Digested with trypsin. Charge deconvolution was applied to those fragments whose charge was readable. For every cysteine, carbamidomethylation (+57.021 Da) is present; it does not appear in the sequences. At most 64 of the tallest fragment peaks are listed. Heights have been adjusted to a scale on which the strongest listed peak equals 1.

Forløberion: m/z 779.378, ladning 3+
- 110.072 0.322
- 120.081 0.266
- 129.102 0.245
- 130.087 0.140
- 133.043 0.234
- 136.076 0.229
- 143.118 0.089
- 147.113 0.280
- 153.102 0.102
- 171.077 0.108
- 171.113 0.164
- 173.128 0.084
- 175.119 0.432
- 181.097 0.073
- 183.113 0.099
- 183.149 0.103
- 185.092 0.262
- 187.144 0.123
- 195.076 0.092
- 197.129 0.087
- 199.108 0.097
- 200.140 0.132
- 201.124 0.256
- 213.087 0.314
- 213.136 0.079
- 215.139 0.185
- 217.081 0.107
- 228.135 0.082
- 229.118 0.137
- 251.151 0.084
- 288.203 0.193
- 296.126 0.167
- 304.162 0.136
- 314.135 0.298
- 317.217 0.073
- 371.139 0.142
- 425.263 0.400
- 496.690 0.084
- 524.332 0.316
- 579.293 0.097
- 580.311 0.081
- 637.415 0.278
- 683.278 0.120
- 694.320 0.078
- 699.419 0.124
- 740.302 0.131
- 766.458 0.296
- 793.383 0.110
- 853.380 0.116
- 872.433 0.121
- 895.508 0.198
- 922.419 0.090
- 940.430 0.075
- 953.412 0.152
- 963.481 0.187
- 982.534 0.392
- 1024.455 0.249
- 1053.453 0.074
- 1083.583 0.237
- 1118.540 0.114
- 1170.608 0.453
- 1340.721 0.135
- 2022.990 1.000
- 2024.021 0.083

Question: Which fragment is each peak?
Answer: 175.119 (y1), 288.203 (y2), 425.263 (y3), 213.136 (y3++), 524.332 (y4), 637.415 (y5), 766.458 (y6), 895.508 (y7), 982.534 (y8), 1083.583 (y9), 1170.608 (y10), 1340.721 (y12), 963.481 (y18++), 2022.990 (y19), 213.087 (b2), 314.135 (b3), 195.076 (b2-H2O), 296.126 (b3-H2O), 185.092 (a2), 143.118 (int GL-CO), 171.113 (int GL), 173.128 (int LS-CO), 181.097 (int PT-H2O), 183.113 (int LS-H2O), 199.108 (int PT), 201.124 (int LS), 217.081 (int SE), 251.151 (int HL), 110.072 (imm H)

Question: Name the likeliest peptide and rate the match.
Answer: DPTPPMGNGEGLSTSEELVHLR
Confidence: very strong

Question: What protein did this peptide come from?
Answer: SFRICE_000399 (SFRICE_000399, A0A2H1WDV3, Spodoptera frugiperda), residues 164 to 185; it is shared, with other genes numbering 1.

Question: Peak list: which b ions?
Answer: b2 and b3.

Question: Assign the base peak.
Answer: m/z 2022.990, ion y19, the last 19 residues (PPMGNGEGLSTSEELVHLR), charge 1+.

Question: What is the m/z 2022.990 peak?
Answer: The ion at m/z 2022.990 is y19, corresponding to the last 19 residues (PPMGNGEGLSTSEELVHLR), charge 1+.